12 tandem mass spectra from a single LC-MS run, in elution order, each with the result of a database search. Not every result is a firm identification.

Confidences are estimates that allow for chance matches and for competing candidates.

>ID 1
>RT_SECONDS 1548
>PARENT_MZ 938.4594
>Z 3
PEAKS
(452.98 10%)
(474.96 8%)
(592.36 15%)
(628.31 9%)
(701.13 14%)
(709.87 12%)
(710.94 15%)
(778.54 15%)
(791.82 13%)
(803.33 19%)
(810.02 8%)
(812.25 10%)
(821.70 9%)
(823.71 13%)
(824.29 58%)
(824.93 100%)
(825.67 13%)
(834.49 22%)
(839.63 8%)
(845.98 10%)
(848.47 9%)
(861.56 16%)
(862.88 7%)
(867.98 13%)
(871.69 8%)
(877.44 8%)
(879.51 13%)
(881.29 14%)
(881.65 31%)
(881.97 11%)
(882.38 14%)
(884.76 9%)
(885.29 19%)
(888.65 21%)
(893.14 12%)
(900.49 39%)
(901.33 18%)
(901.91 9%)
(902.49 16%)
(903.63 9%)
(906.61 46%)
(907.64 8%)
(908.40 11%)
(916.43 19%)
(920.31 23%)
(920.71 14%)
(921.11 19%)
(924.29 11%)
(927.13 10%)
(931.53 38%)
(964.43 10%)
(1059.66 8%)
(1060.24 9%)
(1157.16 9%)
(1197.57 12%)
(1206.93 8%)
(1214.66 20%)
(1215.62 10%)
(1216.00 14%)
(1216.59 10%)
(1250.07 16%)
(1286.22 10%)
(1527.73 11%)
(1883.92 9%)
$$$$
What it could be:
#1 GGQASTTTHSASQPSKNLQPASAASSAGGR as its M+1 isotope (strong, 90%)
PTMs: none
Bonds covered: 7 of 29
What each peak is:
* 628.31 = b19+++
* 824.29 = b9-NH3
* 834.49 = y10
* 877.44 = b18++
* 900.49 = y28+++
* 931.53 = y11
* 1059.66 = y12
* 1060.24 = b22-H2O++
* 1197.57 = b13-NH3 or y25-H2O++
* 1206.93 = y25++
* 1214.66 = b13
* 1215.62 = b13 iso1
* 1250.07 = y26++

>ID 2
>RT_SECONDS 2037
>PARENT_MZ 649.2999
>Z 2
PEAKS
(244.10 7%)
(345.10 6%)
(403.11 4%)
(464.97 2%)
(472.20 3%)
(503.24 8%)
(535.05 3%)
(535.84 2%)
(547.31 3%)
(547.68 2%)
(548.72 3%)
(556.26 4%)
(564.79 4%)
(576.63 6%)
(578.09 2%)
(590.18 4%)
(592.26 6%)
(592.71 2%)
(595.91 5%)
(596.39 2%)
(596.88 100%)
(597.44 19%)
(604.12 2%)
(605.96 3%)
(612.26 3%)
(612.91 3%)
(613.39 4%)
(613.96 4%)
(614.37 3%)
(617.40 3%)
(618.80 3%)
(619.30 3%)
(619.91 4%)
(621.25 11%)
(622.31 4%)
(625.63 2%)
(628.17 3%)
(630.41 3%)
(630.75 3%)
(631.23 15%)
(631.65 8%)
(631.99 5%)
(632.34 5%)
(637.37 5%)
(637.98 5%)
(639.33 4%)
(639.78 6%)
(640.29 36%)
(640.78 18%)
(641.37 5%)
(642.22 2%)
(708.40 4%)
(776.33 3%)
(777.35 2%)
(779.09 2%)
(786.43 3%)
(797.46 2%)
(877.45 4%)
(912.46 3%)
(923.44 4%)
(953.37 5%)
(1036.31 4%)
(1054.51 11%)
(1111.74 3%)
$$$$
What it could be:
#1 DASFSEASSATPK (very strong, 99%)
PTMs: none
Precursor error: +1.4 ppm
Bonds covered: 6 of 12
Peptide ends: one end was not made by the enzyme
What each peak is:
* 244.10 = y2
* 345.10 = y3
* 403.11 = b4-H2O
* 503.24 = y5
* 619.30 = b6-H2O
* 637.37 = b6
* 640.29 = prec-H2O++
* 708.40 = b7
* 877.45 = y9
* 953.37 = b10
* 1036.31 = b11-H2O
* 1054.51 = b11

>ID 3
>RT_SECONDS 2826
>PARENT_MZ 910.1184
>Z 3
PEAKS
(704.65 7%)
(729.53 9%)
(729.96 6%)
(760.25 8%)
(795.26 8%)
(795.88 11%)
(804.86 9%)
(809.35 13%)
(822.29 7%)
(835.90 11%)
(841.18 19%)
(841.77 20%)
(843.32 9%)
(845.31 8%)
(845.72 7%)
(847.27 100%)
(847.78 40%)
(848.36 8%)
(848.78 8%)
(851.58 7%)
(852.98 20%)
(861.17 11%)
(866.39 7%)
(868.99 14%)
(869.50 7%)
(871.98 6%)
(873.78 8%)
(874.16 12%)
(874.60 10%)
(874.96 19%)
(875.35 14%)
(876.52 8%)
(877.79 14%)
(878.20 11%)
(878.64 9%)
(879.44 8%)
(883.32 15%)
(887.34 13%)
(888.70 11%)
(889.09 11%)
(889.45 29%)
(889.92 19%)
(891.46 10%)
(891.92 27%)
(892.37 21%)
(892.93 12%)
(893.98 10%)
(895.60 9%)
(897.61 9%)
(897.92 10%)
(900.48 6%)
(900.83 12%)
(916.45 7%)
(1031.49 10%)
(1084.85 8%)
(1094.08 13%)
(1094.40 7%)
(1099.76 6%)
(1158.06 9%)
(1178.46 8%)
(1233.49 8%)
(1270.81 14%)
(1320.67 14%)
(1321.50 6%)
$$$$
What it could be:
#1 TSPQKNALVAIFHSSDDSNENVTPR as its M+1 isotope (weak, 60%)
What each peak is:
* 704.65 = b13++
* 729.53 = y13++ or y20+++
* 847.27 = y23+++
* 916.45 = y8
* 1031.49 = y9
* 1233.49 = y11
* 1270.81 = b12
* 1320.67 = y12
* 1321.50 = y12 iso1

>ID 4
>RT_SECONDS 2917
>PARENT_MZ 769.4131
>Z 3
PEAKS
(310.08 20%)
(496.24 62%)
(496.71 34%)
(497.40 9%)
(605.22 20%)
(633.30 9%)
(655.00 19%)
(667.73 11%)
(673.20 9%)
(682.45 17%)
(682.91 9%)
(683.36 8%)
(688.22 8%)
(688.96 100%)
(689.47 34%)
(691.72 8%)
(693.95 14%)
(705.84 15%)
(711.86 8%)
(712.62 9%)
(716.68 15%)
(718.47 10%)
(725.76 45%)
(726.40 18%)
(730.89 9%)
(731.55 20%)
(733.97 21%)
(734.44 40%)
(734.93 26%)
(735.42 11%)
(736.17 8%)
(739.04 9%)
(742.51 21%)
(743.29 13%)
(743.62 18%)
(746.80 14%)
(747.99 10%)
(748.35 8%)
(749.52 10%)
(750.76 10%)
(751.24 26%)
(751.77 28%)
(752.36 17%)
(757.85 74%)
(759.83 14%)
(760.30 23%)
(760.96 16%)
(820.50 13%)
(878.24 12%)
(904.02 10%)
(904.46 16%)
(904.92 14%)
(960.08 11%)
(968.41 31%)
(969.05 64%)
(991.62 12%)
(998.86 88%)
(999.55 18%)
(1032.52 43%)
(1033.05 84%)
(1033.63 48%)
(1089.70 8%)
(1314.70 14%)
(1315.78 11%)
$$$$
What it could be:
#1 LQKENNFVILDVRPEAEYK as its M+1 isotope (strong, 85%)
PTMs: none
Bonds covered: 7 of 18
Source protein: Rhodanese-like domain-containing protein 14, chloroplastic (At4g27700, Q94A65)
Protein positions: 85-103
What each peak is:
* 310.08 = y2
* 496.24 = y8++
* 688.96 = y17+++
* 716.68 = y12++
* 731.55 = y18+++
* 904.46 = y15++
* 968.41 = y16++
* 991.62 = y8
* 998.86 = b17++
* 1032.52 = y17++
* 1089.70 = y9-NH3
* 1314.70 = b11
* 1315.78 = b11 iso1

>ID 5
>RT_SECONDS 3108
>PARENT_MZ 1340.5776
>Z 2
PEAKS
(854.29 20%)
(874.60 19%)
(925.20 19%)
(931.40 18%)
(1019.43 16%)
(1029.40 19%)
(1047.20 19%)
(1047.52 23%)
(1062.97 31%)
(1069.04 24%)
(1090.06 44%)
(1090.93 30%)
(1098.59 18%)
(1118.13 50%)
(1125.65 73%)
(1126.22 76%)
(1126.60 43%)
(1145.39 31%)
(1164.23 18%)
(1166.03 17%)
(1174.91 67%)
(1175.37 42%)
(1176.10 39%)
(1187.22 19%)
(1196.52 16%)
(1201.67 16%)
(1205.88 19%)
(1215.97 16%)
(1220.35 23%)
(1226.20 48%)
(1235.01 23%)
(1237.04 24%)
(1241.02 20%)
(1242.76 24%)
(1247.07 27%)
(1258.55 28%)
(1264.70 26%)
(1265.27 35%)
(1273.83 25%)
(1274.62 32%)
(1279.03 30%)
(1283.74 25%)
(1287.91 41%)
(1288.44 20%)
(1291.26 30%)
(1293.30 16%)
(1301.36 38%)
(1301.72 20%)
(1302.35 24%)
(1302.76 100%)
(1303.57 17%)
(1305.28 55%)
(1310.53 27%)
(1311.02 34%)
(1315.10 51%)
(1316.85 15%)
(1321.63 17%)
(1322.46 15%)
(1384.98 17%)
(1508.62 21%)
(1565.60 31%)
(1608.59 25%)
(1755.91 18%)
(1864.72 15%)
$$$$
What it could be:
#1 GQGYNNGYANQDSNM(+15.99)YATAAAAVPGAS as its M+1 isotope (weak, 60%)
What each peak is:
* 854.29 = b8
* 925.20 = b9
* 1196.52 = y13
* 1264.70 = b12-H2O
* 1310.53 = y14
* 1864.72 = b17

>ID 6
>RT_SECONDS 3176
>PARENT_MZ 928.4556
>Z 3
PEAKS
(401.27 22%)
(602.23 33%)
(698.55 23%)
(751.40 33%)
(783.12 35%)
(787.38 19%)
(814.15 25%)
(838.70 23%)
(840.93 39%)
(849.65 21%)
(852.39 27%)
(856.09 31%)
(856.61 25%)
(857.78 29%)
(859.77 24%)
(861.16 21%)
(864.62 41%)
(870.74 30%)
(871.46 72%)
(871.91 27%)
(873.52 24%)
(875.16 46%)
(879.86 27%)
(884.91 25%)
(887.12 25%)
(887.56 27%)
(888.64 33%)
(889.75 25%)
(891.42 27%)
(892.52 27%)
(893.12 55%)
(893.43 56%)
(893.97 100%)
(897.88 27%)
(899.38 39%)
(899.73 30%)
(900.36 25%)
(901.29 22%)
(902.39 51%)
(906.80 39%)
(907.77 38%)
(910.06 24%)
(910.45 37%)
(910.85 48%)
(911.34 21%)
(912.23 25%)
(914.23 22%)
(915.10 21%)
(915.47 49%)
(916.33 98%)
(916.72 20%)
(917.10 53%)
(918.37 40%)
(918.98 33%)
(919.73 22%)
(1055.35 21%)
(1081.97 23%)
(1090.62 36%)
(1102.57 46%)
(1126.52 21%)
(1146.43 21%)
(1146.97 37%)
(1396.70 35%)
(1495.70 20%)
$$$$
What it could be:
#1 SRQDDGQESVGKVDFSNSLELIGSSK as its M+1 isotope (strong, 85%)
PTMs: none
Bonds covered: 8 of 25
What each peak is:
* 602.23 = b5
* 751.40 = b14++
* 787.38 = b7
* 840.93 = y16++
* 899.38 = y25+++ or b8-NH3
* 916.33 = b8
* 1102.57 = b10
* 1146.97 = b21++
* 1396.70 = y13
* 1495.70 = y14

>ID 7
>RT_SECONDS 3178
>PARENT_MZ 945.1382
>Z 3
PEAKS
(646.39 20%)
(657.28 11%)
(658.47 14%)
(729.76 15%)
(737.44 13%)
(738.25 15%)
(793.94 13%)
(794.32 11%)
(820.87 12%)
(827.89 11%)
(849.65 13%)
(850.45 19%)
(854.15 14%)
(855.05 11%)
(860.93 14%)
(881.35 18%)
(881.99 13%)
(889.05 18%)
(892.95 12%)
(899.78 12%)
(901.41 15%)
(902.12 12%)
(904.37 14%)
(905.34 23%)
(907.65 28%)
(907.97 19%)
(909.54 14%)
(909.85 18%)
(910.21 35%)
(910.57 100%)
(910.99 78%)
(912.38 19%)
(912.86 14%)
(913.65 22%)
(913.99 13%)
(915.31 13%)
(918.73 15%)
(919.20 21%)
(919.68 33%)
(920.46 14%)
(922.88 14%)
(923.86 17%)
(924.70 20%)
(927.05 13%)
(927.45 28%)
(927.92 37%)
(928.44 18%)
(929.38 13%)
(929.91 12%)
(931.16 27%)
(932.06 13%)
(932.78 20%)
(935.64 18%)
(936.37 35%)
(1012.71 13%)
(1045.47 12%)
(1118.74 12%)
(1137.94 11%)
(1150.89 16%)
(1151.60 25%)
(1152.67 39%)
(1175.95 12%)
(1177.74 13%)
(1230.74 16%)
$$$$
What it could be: no peptide assigned

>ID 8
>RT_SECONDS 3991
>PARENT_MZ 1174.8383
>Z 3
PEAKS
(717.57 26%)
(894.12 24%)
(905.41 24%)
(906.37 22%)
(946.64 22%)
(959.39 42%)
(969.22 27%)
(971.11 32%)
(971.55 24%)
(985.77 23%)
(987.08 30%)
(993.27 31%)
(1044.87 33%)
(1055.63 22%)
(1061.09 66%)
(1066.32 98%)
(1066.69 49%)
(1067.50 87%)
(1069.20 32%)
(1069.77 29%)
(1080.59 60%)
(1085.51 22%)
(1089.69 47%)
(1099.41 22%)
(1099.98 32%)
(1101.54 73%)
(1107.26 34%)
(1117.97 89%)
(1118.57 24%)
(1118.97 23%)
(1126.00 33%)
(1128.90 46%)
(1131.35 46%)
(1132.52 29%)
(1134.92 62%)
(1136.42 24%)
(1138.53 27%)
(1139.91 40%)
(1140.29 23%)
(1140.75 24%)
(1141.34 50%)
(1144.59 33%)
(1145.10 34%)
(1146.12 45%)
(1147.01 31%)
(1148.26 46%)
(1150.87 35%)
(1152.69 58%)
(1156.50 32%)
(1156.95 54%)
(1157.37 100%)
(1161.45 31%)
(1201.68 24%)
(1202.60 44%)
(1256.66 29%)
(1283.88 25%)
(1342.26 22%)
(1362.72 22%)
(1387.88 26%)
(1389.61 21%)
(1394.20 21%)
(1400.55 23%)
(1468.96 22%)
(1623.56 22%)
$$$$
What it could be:
#1 TPLGVFQQVMTC(+57.02)SSC(+57.02)NGTGEISTPC(+57.02)GTC(+57.02)SGDGR as its M+1 isotope (weak, 55%)
What each peak is:
* 969.22 = y9
* 993.27 = y19++
* 1066.32 = y10
* 1080.59 = y21++
* 1101.54 = b10
* 1134.92 = b21++
* 1202.60 = b11
* 1362.72 = b12

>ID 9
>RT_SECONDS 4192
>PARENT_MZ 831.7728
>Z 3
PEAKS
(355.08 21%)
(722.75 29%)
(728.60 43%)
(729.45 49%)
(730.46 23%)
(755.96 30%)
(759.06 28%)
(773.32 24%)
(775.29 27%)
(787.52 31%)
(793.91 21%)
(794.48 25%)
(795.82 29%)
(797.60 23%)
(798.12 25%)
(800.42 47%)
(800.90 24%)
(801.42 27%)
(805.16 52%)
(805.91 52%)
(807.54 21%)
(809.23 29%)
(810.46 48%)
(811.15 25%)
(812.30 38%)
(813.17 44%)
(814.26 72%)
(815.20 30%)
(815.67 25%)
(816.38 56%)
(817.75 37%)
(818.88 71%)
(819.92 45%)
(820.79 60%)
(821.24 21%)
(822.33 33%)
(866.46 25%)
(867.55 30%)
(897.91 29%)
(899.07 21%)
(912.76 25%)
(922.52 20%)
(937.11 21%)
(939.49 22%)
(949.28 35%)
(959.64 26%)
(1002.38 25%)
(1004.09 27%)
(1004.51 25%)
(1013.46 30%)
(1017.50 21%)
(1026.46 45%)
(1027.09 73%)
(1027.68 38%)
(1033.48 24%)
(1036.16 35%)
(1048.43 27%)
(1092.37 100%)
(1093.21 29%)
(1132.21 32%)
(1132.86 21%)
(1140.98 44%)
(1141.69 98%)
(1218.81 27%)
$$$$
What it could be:
#1 LVDIGTVTAQQAKDWGFSGVMLR as its M+1 isotope (weak, 55%)
What each peak is:
* 722.75 = y20+++
* 793.91 = y22+++
* 809.23 = y7
* 812.30 = y14++
* 814.26 = b15++
* 866.46 = y8
* 897.91 = y16++
* 959.64 = b18++
* 1026.46 = y19++
* 1140.98 = y21++

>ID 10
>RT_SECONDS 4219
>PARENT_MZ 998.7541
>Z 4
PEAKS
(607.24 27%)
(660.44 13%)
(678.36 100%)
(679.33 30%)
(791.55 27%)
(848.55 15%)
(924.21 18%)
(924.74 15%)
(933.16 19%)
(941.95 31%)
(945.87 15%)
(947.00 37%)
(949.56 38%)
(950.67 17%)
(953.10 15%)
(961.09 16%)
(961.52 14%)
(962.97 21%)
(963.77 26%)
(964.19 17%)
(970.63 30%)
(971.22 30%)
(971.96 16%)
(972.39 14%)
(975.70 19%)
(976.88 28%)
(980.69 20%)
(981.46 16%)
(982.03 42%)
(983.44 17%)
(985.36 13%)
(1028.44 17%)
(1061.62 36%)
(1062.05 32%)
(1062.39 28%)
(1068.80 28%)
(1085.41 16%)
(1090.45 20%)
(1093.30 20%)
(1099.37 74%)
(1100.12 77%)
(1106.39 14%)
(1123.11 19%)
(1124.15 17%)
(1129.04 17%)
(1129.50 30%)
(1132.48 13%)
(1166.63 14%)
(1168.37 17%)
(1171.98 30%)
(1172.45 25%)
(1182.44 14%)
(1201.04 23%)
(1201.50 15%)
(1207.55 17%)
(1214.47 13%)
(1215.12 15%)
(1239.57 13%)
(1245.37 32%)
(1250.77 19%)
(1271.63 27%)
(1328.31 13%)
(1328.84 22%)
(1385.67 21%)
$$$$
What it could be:
#1 IKPDPDNGTITITDTGIGMTKEELIDC(+57.02)LGTIAQSGTSK as its M+1 isotope (very weak, 35%)
#2 IKPDPDN(+0.98)GTITITDTGIGMTKEELIDC(+57.02)LGTIAQSGTSK (very weak, 35%)
What each peak is (top candidate):
* 607.24 = y6
* 678.36 = y7
* 679.33 = y7 iso1
* 791.55 = y8
* 949.56 = y10
* 950.67 = y10 iso1
* 971.22 = b19++
* 975.70 = y18++
* 1171.98 = b33+++

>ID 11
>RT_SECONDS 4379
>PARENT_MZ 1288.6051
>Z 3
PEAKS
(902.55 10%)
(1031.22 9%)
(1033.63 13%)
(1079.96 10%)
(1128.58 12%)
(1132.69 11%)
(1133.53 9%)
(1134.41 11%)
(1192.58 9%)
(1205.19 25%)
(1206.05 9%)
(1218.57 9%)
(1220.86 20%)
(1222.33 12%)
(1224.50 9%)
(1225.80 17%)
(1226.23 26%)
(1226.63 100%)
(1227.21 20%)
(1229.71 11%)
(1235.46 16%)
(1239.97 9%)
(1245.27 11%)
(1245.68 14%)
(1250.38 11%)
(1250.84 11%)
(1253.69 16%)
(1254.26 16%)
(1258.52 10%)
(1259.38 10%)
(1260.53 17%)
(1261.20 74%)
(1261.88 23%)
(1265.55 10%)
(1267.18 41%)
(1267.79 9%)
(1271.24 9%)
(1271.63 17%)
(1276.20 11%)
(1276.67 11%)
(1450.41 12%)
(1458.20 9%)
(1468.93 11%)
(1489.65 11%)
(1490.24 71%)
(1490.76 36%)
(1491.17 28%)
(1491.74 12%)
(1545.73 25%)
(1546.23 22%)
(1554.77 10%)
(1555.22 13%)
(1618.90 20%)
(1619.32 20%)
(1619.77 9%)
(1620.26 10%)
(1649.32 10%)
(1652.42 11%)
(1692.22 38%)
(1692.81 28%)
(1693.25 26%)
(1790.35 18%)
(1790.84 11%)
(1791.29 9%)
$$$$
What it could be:
#1 EGPPVFEQPEMTYEKLM(+15.99)EYGN(+0.98)MLVMEQENVKR as its M+1 isotope (weak, 60%)
#2 EGPPVFEQPEMTYEKLM(+15.99)EYGNMLVMEQENVKR as its M+2 isotope (very weak, 10%)
#3 EGPPVFEQPEMTYEKLMEYGNM(+15.99)LVMEQENVKR as its M+2 isotope (very weak, 10%)
#4 EGPPVFEQ(+0.98)PEMTYEKLM(+15.99)EYGNMLVMEQENVKR as its M+1 isotope (very weak, 5%)
What each peak is (top candidate):
* 902.55 = y7
* 1033.63 = y8
* 1132.69 = y9
* 1133.53 = y9 iso1
* 1224.50 = b11-NH3 or b31-H2O+++
* 1226.63 = y30+++
* 1245.68 = y10
* 1261.20 = y20++
* 1490.24 = y24++
* 1618.90 = y26++
* 1692.22 = y27++
* 1790.35 = y29++

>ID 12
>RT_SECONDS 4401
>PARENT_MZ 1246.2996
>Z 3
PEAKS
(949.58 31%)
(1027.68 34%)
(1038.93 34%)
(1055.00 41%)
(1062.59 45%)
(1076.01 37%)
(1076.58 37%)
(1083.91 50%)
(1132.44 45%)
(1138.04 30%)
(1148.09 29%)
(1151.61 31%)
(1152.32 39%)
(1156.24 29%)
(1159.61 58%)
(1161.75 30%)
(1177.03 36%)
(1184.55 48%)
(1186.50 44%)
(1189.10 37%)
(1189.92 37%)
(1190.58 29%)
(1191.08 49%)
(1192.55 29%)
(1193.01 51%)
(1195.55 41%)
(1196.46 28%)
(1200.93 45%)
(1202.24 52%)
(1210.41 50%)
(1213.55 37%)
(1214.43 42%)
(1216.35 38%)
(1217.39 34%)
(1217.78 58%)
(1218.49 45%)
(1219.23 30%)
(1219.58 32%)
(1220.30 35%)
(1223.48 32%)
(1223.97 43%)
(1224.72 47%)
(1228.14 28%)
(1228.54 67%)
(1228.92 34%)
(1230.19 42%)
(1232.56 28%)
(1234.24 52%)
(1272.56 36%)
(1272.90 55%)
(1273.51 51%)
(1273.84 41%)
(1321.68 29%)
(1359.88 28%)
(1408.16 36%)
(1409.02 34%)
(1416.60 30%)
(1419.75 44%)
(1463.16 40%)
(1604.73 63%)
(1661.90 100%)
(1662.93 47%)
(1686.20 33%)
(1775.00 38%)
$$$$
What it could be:
#1 EKDQVKEGQILC(+57.02)YIEQLGGQFPIESDVTGEVVK as its M+1 isotope (weak, 60%)
What each peak is:
* 1062.59 = y10
* 1232.56 = b21++
* 1272.56 = y12
* 1419.75 = y13
* 1604.73 = y15
* 1661.90 = y16
* 1662.93 = y16 iso1
* 1775.00 = y17

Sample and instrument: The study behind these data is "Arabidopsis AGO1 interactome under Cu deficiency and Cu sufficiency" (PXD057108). The sample is from Arabidopsis thaliana. Seedlings grown 12 days on Cu-sufficient or Cu-deficient plates; TST-AGO1 complexes purified on Strep-Tactin XT; short SDS-PAGE, in-gel trypsin digestion, C18 desalting; nanoLC C18 60 min gradient, Orbitrap Fusion positive DDA Top50 with CID ion-trap MS/MS. Experimental condition: strain: Col-0; material: seedlings; time: 12 days growth; extract: Strep-Tactin affinity purification of TST-AGO1 complexes. Proteolytic enzyme: trypsin. Acquisition details: instrument Orbitrap Fusion, fragmentation CID. The fragment scans are low resolution (about ±0.5 m/z).